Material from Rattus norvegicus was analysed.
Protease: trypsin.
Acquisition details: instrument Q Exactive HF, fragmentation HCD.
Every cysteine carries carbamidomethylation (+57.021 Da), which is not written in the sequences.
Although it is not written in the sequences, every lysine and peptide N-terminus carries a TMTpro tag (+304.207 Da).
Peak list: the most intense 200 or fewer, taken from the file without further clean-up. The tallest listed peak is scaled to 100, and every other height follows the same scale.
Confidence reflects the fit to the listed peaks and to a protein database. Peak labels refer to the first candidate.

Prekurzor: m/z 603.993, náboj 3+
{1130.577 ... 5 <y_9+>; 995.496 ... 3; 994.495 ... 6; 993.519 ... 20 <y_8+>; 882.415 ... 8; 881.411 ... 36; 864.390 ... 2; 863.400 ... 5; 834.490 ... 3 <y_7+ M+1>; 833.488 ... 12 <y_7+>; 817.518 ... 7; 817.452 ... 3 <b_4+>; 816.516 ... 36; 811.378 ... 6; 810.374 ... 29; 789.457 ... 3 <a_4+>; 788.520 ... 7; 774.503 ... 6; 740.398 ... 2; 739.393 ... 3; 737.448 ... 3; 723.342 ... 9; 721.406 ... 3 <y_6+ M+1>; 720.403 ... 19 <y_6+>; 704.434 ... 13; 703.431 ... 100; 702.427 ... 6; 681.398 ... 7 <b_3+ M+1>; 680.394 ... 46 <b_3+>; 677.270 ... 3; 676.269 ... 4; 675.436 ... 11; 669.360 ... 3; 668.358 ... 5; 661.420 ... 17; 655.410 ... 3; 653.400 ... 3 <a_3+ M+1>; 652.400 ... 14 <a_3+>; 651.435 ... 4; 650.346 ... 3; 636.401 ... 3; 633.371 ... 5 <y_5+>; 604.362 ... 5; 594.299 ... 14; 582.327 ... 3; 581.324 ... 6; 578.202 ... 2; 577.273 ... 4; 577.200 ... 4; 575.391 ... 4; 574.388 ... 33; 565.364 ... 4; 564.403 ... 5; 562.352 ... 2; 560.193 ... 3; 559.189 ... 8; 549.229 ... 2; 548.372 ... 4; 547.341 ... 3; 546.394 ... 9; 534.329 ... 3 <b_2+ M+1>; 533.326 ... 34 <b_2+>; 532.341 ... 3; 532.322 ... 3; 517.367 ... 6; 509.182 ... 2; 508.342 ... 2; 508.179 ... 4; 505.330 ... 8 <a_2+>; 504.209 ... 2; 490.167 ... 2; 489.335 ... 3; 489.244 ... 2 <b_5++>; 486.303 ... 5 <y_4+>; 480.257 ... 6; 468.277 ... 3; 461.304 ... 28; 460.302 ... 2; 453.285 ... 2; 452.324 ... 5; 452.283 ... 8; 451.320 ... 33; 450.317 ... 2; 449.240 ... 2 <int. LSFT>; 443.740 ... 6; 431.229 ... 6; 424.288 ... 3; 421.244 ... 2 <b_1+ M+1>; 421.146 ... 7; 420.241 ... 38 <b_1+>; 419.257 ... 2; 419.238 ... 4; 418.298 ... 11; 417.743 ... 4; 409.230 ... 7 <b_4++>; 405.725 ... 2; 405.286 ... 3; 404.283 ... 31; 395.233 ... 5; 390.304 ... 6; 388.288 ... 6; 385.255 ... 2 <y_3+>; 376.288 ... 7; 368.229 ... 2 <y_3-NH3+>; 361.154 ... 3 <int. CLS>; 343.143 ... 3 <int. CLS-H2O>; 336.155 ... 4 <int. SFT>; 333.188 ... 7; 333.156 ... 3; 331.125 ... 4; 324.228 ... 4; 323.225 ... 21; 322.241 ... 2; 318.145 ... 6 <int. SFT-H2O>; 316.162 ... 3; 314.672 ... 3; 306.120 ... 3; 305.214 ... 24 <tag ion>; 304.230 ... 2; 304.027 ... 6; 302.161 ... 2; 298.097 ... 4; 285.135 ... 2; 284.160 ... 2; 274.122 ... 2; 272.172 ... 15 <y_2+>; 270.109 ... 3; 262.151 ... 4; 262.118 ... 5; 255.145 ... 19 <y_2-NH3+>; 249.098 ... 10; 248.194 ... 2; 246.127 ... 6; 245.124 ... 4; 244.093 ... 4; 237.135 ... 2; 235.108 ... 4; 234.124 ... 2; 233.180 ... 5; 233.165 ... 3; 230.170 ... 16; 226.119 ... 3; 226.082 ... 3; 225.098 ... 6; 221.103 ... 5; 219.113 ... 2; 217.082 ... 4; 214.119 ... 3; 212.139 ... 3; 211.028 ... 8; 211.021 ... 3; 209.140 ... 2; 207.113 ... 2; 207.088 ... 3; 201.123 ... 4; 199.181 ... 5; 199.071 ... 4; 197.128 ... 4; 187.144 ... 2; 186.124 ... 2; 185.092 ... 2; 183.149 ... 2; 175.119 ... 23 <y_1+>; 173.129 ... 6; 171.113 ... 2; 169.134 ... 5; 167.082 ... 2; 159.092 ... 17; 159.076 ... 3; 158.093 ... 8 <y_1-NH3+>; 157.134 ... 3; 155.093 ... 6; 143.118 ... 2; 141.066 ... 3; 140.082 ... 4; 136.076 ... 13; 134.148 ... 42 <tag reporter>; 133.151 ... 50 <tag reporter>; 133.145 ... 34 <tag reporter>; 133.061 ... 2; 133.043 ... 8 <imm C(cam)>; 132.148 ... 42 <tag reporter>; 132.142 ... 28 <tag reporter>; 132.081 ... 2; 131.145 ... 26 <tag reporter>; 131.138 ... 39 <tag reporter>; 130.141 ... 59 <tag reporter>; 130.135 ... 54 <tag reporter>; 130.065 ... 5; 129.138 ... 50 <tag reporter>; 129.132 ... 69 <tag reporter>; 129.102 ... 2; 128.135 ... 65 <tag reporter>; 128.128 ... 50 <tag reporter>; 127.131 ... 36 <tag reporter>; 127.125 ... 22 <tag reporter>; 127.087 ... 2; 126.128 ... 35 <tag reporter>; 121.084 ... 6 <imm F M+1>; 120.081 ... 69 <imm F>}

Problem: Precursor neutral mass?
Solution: 1808.957 Da = 3 × (m/z − 1.00728).

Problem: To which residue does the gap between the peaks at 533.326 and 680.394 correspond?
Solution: The observed gap, 147.068, agrees with the residue mass of phenylalanine (F), 147.068.

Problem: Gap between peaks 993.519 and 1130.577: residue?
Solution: A gap of 137.058 fits histidine (H), residue mass 137.059.

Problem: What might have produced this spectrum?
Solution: DLFHCLSFTIPR
Conf.: firm
Probably mixed in: VGLELIASENFASR, charge 3, m/z 604.01; its peaks: 262.151 y_2+; 333.188 y_3+; 461.304 b_2+; 480.257 y_4+; 574.388 b_3+; 594.299 y_5+; 703.431 b_4+; 723.342 y_6+; 810.374 y_7+; 816.516 b_5+; 881.411 y_8+; 994.495 y_9+